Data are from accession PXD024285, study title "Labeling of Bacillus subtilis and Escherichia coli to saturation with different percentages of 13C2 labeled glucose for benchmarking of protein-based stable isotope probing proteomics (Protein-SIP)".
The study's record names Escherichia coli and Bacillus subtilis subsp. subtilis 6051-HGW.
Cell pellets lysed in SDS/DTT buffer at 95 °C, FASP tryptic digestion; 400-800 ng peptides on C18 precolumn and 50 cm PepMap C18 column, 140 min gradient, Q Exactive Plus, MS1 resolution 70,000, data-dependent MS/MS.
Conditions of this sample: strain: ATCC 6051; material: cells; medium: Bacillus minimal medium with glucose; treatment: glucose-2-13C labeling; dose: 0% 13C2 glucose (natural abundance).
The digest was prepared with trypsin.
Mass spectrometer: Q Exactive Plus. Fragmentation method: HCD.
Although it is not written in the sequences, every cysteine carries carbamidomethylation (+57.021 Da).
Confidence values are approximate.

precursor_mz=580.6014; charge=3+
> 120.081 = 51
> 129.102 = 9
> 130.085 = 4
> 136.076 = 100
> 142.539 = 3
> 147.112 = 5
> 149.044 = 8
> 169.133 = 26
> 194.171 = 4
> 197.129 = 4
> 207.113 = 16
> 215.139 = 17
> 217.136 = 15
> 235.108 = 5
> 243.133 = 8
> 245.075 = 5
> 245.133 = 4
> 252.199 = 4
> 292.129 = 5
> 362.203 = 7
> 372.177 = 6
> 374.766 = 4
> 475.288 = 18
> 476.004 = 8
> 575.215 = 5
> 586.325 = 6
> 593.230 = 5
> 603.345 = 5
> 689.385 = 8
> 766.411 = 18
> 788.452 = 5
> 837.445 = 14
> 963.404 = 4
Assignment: FDDQSFYAYQLNTK - firm, 99%
Mods: none; Elemental formula: C80H110N18O26; Calculated monoisotopic mass: 1738.7839 Da; Precursor error: -0.9 ppm; Protein: Uncharacterized protein YxiG (yxiG, P42299); Location: 125-138
Explained peaks: 136.076 -> Imm-Y; 120.081 -> Imm-F; 475.288 -> y4; 766.411 -> y6; 837.445 -> y7; 129.102 -> y1-H2O; 362.203 -> y3; 586.325 -> y5-NH3; 603.345 -> y5; 235.108 -> a2; 292.129 -> int. YQ; 575.215 -> b5-H2O; 147.112 -> y1; 130.085 -> y1-NH3